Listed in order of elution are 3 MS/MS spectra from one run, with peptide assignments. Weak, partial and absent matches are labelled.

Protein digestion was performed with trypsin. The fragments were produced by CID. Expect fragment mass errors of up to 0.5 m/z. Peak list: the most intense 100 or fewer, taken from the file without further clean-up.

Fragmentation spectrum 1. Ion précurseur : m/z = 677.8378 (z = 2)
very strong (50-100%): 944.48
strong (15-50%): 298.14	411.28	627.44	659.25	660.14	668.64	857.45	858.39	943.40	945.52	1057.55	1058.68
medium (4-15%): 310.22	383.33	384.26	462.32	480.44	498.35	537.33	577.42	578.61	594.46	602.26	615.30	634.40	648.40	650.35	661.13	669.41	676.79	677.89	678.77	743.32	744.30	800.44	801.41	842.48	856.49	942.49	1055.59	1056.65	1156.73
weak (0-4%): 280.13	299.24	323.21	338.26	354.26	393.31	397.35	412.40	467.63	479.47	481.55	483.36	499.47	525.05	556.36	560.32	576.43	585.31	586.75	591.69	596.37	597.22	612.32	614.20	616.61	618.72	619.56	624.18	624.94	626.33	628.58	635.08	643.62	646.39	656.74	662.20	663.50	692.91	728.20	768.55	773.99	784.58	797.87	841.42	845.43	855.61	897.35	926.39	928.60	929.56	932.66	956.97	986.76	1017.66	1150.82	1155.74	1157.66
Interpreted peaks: -
Best candidate: none found

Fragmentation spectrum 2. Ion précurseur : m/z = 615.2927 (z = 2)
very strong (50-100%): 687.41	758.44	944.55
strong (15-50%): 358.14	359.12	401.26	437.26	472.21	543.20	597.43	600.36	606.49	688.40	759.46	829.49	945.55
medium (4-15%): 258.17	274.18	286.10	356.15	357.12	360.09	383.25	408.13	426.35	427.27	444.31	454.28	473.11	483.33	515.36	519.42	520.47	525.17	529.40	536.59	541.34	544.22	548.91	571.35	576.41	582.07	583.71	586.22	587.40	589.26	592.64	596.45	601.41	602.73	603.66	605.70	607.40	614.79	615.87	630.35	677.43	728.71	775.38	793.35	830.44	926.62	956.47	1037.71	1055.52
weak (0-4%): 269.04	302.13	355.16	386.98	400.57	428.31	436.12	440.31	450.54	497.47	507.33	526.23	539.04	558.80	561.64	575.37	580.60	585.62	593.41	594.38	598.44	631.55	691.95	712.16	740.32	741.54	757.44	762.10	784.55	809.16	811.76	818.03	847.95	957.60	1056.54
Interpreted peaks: -
Best candidate: no reliable match

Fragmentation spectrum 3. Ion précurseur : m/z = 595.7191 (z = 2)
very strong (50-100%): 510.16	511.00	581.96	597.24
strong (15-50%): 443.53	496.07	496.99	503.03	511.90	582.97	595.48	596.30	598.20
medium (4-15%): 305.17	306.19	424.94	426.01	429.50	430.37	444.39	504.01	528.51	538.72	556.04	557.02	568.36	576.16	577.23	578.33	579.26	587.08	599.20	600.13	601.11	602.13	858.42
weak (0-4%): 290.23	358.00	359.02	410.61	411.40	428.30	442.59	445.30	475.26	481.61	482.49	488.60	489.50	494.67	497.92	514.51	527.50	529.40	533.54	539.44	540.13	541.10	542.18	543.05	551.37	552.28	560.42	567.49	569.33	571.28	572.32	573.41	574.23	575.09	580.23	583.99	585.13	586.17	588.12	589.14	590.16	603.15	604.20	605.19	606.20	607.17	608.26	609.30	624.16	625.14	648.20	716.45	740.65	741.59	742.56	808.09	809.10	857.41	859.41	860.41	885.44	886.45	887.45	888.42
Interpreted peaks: -
Best candidate: no confident match